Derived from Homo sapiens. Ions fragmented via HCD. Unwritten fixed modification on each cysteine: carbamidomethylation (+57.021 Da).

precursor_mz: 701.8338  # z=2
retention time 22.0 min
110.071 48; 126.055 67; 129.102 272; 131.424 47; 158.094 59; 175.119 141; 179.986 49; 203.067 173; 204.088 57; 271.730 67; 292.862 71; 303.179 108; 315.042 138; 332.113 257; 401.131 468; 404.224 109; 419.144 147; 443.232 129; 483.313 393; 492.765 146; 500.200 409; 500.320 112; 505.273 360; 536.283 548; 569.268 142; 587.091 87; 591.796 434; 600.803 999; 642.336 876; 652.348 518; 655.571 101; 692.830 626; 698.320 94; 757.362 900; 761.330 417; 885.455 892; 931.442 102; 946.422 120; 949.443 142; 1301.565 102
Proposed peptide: SDESVKDHTTAGR
Posterior probability: 99%
Modifications: none
Chemical formula: C55H91N19O24
Calculated mass: 1401.6484 Da
Precursor error: +3.3 ppm
Share of listed intensity explained: 75%
Protein's organism: Homo sapiens
Precursor neutral mass: 1401.653 Da
Order not fixed by the main ion series: S1-D2, A11-G12
Peaks accounted for:
110.071	H immonium
158.094	y1-NH3
175.119	y1
203.067	b2
303.179	y3
332.113	b3
401.131	b4-H2O
404.224	y4
419.144	b4
443.232	y8++
492.765	y9++
500.200	b5-H2O
505.273	y5
536.283	y10++
591.796	y11-H2O++
600.803	y11++
642.336	y6
692.830	precursor-H2O++
757.362	y7
761.330	b7
885.455	y8